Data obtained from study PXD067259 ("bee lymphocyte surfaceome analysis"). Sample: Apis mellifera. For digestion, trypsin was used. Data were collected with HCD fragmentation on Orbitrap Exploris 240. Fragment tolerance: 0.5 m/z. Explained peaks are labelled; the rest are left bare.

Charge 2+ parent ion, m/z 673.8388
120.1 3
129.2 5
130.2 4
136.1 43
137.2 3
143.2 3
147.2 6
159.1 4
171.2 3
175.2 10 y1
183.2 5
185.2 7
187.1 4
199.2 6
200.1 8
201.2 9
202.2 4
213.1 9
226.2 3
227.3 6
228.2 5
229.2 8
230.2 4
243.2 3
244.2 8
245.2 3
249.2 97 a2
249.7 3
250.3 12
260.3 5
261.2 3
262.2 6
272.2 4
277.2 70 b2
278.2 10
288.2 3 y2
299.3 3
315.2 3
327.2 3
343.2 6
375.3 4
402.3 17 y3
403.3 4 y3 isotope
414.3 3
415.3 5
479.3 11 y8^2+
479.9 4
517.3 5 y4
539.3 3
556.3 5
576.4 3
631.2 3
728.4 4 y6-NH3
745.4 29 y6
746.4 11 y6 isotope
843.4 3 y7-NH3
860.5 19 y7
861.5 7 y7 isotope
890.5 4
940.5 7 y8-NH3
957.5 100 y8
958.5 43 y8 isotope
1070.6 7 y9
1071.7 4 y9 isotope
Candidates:
#1 YLIPDNNDNIR, probability 0.99
Modified residues: none
Formula: C58H91N17O20
Monoisotopic mass: 1345.6626 Da
Precursor mass error: +0.3 ppm
Matched intensity: 63%
Protein: KH domain-containing, RNA-binding, signal transduction-associated protein 2 isoform X1 (408710, A0A7M7R558)
Taxon: Apis mellifera
Measured neutral mass: 1345.663 Da
Order not shown by the fragments: Y1-L2